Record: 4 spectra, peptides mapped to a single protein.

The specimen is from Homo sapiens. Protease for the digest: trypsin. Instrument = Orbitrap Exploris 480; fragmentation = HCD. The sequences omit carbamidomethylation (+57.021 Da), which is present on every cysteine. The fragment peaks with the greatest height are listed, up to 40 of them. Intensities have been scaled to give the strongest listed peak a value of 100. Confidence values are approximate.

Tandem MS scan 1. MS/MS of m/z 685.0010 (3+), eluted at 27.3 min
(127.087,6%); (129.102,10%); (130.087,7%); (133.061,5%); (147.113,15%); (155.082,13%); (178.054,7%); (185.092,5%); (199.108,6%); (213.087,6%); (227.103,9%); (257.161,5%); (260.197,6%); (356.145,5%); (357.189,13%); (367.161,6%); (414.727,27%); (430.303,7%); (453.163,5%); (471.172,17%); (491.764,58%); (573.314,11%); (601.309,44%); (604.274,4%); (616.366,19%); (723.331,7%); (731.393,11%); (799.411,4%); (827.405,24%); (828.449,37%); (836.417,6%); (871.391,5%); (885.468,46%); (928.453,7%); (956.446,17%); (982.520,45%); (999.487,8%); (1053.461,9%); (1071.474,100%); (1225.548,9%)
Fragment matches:
- y1, 147.11
- y2, 260.20
- y4, 430.30
- y6, 616.37
- y7, 731.39
- y8, 828.45
- y8(2+), 414.73
- y9, 885.47
- y10, 982.52
- y10(2+), 491.76
- b3, 357.19
- b5, 601.31
- b7, 827.41
- b8, 956.45
- b9, 1071.47
- b11, 1225.55
- y1-H2O, 129.10
- y1-NH3, 130.09
- b9-H2O, 1053.46
- b11-H2O(2+), 604.27
- a5, 573.31
- a7, 799.41
- a8, 928.45
- int(PG-CO), 127.09
- int(PG), 155.08
- int(DP-CO), 185.09
- int(PE-CO), 199.11
- int(DP), 213.09
- int(PE), 227.10
- int(PEE), 356.15
- int(DPGP), 367.16
- int(PEED), 471.17
Candidate: AERPFPEEDPGPDGEGLLK - 0.99

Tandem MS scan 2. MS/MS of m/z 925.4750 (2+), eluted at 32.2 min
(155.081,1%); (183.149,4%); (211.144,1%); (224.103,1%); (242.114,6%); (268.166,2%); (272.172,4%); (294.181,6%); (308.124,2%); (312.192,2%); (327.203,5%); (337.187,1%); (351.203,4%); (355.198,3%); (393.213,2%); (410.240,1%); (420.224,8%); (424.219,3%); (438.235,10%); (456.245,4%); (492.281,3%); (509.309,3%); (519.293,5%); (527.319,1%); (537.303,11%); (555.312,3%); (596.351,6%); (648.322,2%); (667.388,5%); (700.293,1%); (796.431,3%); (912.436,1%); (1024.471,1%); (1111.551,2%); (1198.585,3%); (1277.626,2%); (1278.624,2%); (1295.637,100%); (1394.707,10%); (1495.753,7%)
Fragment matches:
- y2, 272.17
- y5, 596.35
- y6, 667.39
- y7, 796.43
- y9, 1111.55
- y10, 1198.59
- y11, 1295.64
- y11(2+), 648.32
- y12, 1394.71
- y13, 1495.75
- b3, 242.11
- b4, 355.20
- b5, 456.25
- b6, 555.31
- y11-H2O, 1277.63
- b3-H2O, 224.10
- b4-H2O, 337.19
- b5-H2O, 438.24
- b6-H2O, 537.30
- a4, 327.20
- a6, 527.32
- int(GP), 155.08
- int(PL-CO), 183.15
- int(PL), 211.14
- int(GPL), 268.17
- int(PLT-H2O), 294.18
- int(PLT), 312.19
- int(PSWEEA), 700.29
- y11-H2O+i, 1278.62
Candidate: SGPLTVPSWEEAPQVPR - 0.99

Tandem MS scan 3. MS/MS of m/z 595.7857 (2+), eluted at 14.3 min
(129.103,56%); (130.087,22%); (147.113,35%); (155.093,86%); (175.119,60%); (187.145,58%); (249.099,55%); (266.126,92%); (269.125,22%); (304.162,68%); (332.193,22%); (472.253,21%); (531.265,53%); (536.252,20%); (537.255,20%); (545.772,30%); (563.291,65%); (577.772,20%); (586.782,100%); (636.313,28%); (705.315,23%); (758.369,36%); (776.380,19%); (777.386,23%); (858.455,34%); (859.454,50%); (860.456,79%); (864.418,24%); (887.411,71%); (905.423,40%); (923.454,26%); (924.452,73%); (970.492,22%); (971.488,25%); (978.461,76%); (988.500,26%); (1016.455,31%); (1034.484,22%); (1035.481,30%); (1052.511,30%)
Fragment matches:
- y1, 175.12
- y2, 304.16
- y6, 776.38
- y7, 905.42
- y8(2+), 531.27
- b6, 758.37
- b7, 887.41
- b8, 1016.46
- b2-NH3, 269.13
- precursor-H2O(2+), 586.78
Candidate: ERETLEEER - 0.99

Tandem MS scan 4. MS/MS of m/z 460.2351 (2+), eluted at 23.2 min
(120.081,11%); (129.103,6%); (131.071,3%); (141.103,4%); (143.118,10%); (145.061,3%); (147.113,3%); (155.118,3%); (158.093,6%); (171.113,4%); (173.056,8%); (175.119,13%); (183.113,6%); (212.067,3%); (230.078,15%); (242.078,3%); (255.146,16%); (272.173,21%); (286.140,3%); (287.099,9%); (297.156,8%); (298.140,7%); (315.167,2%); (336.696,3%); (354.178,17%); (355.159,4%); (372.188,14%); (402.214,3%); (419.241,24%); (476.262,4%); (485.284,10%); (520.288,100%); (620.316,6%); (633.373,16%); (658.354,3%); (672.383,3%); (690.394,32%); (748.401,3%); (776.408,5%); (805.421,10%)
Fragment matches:
- y1, 175.12
- y2, 272.17
- y3, 419.24
- y4, 520.29
- y5, 633.37
- y6, 690.39
- y7, 805.42
- b3, 230.08
- b4, 287.10
- y1-NH3, 158.09
- y2-NH3, 255.15
- y3-NH3, 402.21
- y6-H2O, 672.38
- y6-H2O(2+), 336.70
- b3-H2O, 212.07
- int(GL-CO), 143.12
- int(GD-CO), 145.06
- int(GL), 171.11
- int(GD), 173.06
- int(DGL), 286.14
- immonium F, 120.08
Candidate: GGDGLTFPR - 0.99

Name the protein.
Centrobin (CNTROB, Q8N137).

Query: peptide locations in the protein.
ERETLEEER (305-313), AERPFPEEDPGPDGEGLLK (680-698), SGPLTVPSWEEAPQVPR (736-752), GGDGLTFPR (794-802).

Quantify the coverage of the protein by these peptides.
Coverage 6% (54/903 residues).